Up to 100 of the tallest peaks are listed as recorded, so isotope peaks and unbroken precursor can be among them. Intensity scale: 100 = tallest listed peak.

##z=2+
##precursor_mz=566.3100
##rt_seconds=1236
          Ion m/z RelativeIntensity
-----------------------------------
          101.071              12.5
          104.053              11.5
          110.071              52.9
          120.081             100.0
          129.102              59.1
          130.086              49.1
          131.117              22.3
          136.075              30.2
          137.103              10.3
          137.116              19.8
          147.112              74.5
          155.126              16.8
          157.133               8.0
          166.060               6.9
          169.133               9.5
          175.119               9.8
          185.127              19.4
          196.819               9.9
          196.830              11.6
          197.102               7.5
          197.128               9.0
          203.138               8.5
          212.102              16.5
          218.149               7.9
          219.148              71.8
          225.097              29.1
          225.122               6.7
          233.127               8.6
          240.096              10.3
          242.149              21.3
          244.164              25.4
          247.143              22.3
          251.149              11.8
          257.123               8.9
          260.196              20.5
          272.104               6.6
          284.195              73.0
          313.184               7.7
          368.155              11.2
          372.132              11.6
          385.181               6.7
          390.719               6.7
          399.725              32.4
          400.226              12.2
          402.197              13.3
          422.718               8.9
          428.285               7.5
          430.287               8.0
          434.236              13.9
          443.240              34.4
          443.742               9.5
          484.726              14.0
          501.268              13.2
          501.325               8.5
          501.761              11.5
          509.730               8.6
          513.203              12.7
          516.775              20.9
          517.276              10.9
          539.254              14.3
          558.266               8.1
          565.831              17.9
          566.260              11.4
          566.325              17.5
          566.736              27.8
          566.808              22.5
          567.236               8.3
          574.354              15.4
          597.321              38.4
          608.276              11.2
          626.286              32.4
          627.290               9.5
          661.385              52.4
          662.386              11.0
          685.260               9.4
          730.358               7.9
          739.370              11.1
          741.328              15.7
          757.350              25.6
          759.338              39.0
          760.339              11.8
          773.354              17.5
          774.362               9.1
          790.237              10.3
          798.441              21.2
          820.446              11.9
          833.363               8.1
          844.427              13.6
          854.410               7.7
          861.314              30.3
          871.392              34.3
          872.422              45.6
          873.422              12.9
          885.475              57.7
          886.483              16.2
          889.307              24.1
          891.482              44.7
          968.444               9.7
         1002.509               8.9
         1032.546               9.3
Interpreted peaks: y1 +K (147.11), y2 +I (260.20), y5 +SNL (574.35), y6 +S (661.39), y7 +H (798.44), y7++ (399.73), y8 +S (885.48), y8++ (443.24), y9 +F (1032.55), y9++ (516.78), b2 +VF (247.14), b5 +SHS (558.27), b7 +SN (759.34), b8 +L (872.42), y1-H2O (129.10), y1-NH3 (130.09), y7-H2O++ (390.72), y8-H2O++ (434.24), b7-H2O (741.33), b8-H2O (854.41), a2 (219.15), a8 (844.43), int SH-CO (197.10), int SH (225.10), int SSNL (402.20), imm(H) (110.07), imm(F) (120.08), y7++ M+1 (400.23), y8++ M+1 (443.74), y9++ M+1 (517.28), y6 M+1 (662.39), b7 M+1 (760.34), b8 M+1 (873.42), y8 M+1 (886.48)
Suggested sequence: VFSHSSNLIK
Estimated confidence: very high
Mods: none
Elemental formula: C51H82N14O15
Matched intensity: 49%
Cleavages seen: 8 of 9
Organism: Homo sapiens
Residues whose order the peaks leave open: S6-N7

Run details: organism=Homo sapiens. Experimental condition: strain: HEK293; material: cells; extract: total proteome; method: SILAC labelling; fraction: 11. Peptides were generated by digestion with trypsin. Fragmentation was done with HCD.